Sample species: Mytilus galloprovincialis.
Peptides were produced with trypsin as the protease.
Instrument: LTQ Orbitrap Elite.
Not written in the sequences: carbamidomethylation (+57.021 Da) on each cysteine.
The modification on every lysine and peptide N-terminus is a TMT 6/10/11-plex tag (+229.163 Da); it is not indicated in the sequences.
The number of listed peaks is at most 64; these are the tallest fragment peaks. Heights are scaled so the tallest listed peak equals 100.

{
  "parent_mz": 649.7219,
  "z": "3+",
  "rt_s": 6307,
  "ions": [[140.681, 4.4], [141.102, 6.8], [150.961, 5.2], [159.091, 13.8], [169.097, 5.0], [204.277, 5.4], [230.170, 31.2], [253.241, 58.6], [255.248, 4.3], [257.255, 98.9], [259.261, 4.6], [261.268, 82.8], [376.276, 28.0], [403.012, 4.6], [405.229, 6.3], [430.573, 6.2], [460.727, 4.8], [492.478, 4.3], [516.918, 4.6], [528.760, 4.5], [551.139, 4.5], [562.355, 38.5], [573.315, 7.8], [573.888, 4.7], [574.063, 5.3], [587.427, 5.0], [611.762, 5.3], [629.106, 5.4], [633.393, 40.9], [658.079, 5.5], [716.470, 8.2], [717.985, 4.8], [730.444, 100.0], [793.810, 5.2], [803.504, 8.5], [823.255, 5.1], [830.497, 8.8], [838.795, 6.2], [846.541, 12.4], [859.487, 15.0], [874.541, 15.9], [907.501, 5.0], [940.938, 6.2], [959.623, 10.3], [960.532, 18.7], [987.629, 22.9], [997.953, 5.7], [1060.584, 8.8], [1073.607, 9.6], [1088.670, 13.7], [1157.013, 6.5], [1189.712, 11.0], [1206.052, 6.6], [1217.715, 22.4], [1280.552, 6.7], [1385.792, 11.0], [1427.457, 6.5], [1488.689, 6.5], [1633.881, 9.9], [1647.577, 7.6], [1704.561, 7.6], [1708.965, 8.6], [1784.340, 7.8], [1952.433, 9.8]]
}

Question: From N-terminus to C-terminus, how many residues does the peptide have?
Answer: Residue count: 11.

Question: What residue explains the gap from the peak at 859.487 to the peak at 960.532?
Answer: Gap: 101.045 | Match: threonine (T) | Residue mass: 101.048

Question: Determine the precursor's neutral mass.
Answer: The neutral mass is 1946.144 Da, from (m/z − 1.00728) × 3.

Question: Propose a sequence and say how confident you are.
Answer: KESALTEPAWK
Estimated confidence: confident

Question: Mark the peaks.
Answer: 141.10 -> int PA-CO, 159.09 -> imm. W, 169.10 -> int PA, 230.17 -> whole tag, 376.28 -> y1, 562.36 -> y2, 587.43 -> b1, 633.39 -> y3, 716.47 -> b2, 730.44 -> y4, 803.50 -> b3, 846.54 -> a4, 859.49 -> y5, 874.54 -> b4, 959.62 -> a5, 960.53 -> y6, 987.63 -> b5, 1073.61 -> y7, 1088.67 -> b6, 1189.71 -> a7, 1217.72 -> b7, 1385.79 -> b9

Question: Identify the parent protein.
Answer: Actin-modulator (MGAL_10B092197A, A0A8B6E885), residues 30 to 40.